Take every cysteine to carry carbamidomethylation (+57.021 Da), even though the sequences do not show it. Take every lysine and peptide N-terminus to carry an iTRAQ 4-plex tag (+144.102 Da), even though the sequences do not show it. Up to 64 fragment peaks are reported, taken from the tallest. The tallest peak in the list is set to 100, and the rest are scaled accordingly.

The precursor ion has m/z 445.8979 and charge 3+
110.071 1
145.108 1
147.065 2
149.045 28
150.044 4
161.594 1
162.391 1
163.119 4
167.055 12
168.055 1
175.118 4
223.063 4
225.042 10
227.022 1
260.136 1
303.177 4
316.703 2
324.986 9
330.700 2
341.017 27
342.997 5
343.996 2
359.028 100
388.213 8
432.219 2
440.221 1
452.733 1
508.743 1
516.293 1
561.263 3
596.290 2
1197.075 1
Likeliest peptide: DKQDEEQR
Reliability: 90%
Share of listed intensity explained: 12% | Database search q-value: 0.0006 | Species: Mus musculus | Residues the ladder does not order: K2-Q3
Ion assignments: 145.108 tag ion | 175.118 y1+ | 260.136 b1+ | 303.177 y2+ | 330.700 b3++ | 388.213 b4++ | 432.219 y3+ | 440.221 precursor-NH3+++ | 452.733 b5++ | 508.743 b6-NH3++ | 561.263 y4+

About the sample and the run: Origin (species): Mus musculus. Experimental condition: material: sperm; itraq mix: Cmtm4 knockout and wild type. Protein digestion was performed with trypsin. Acquisition was done on Q Exactive.